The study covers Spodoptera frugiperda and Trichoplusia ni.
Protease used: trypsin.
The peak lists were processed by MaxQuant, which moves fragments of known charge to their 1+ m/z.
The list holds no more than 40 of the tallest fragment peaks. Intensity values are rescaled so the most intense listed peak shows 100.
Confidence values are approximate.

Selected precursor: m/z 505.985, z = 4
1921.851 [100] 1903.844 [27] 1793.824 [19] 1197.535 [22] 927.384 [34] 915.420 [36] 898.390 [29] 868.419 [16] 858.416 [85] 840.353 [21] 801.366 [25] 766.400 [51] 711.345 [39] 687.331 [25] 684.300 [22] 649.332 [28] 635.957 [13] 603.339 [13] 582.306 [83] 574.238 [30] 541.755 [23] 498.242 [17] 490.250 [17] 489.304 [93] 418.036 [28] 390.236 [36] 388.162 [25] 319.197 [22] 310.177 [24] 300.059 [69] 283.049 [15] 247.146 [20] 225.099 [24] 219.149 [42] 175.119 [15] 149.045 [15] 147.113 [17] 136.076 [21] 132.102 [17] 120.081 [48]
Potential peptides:
  VEREYFDSHFEPFYR: firm
Modified residues: none
Chemical formula: C95H125N23O27
Calculated monoisotopic mass: 2019.9115 Da
Share of listed intensity explained: 37%
Protein match: NPC intracellular cholesterol transporter 1 isoform X1 (LOC113497190, A0A7E5VWB4)
Position in protein: 428-442
Organism: Trichoplusia ni
Measured neutral mass: 2019.911 Da
Stretches of unproven order: E2-F6, P12-Y14
Annotation: 1921.851 y_14 | 858.416 y_6 | 582.306 y_4 | 120.081 imm F | 711.345 y_5 | 1903.844 y_14-H2O | 541.755 y_8^2+ | 1197.535 y_9 | 136.076 imm Y | 498.242 y_7^2+ | 175.119 y_1